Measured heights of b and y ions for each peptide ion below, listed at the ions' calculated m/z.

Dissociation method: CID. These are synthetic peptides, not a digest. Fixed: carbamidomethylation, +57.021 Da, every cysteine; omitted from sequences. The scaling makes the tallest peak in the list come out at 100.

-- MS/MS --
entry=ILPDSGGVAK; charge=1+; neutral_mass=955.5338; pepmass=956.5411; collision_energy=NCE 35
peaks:
374.240;2 y4
431.261;8 y5
518.293;38 y6
633.320;1 y7
640.330;3 b7
730.373;100 y8
739.398;16 b8
810.436;12 b9
843.457;5 y9

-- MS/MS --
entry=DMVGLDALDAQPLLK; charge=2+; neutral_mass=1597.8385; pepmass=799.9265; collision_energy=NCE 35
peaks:
247.075;3 b2
260.197;4 y2
346.143;5 b3
373.281;3 y3
403.165;4 b4
470.334;100 y4
516.249;14 b5
598.392;25 y5
627.359;4 y12++
631.276;8 b6
669.429;26 y6
676.893;31 y13++
702.313;22 b7
742.413;2 y14++
784.456;66 y7
815.397;21 b8
897.540;36 y8
930.424;14 b9
968.578;26 y9
1001.461;27 b10
1083.604;44 y10
1129.519;63 b11
1196.688;6 y11
1226.572;2 b12
1253.710;21 y12
1339.656;4 b13
1352.778;1 y13
1452.740;14 b14

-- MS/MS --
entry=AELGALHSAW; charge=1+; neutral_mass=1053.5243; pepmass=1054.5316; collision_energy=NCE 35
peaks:
442.230;2 b5
500.225;23 y4
555.314;5 b6
613.309;7 y5
684.346;4 y6
692.373;49 b7
741.368;10 y7
779.405;48 b8
850.442;100 b9
854.452;24 y8
983.495;1 y9

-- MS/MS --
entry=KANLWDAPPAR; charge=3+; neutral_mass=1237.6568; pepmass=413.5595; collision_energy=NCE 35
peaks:
157.595;1 b3++
172.108;2 y3++
175.119;2 y1
200.139;3 b2
220.634;42 y4++
256.153;17 y5++
307.176;28 b5++
313.666;10 y6++
314.182;6 b3
343.209;50 y3
364.690;19 b6++
400.208;99 b7++
406.706;5 y7++
427.266;11 b4
440.262;100 y4
448.735;11 b8++
463.248;2 y8++
511.299;15 y5
520.270;1 y9++
555.788;4 y10++
613.346;10 b5
626.326;23 y6
728.373;26 b6
799.410;18 b7

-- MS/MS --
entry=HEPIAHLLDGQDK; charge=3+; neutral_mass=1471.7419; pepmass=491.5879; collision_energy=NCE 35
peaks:
239.126;4 b4++
262.140;2 y2
267.109;24 b2
343.174;52 b6++
394.711;2 y7++
399.716;35 b7++
447.220;18 y4
456.259;9 b8++
463.241;13 y8++
477.246;4 b4
498.759;3 y9++
513.772;14 b9++
542.283;2 b10++
548.283;24 b5
555.301;1 y10++
562.247;18 y5
603.828;100 y11++
606.312;6 b11++
663.826;11 b12++
668.349;8 y12++
675.331;48 y6
685.342;13 b6
788.415;25 y7
925.474;3 y8
996.511;3 y9

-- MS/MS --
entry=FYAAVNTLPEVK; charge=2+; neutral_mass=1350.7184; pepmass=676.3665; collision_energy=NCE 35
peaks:
246.181;6 y2
311.139;14 b2
375.224;1 y3
382.176;15 b3
453.213;12 b4
472.277;100 y4
485.782;1 y9++
521.301;5 y10++
552.282;24 b5
585.361;12 y5
602.832;4 y11++
666.325;3 b6
686.408;11 y6
767.372;8 b7
800.451;55 y7
880.456;42 b8
899.520;31 y8
970.557;21 y9
977.509;1 b9
1041.594;39 y10
1106.552;3 b10
1204.657;2 y11
1205.620;8 b11

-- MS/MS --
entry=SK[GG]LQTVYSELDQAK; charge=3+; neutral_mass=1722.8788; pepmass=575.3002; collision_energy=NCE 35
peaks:
173.608;2 y3++
218.150;6 y2
287.663;1 y5++
330.177;11 b2
336.687;3 b5++
346.208;14 y3
352.185;2 y6++
386.222;61 b6++
395.701;22 y7++
443.261;10 b3
461.235;68 y4
467.753;27 b7++
477.232;100 y8++
511.269;16 b8++
526.767;8 y9++
632.333;41 b10++
641.320;8 y11++
672.367;25 b5
689.846;13 b11++
697.862;8 y12++
703.362;32 y6
753.875;23 b12++
771.436;76 b6
789.394;19 b13++
790.394;88 y7
818.931;1 y13++
934.499;13 b7
953.457;99 y8
1021.531;2 b8
1052.526;1 y9
1150.574;2 b9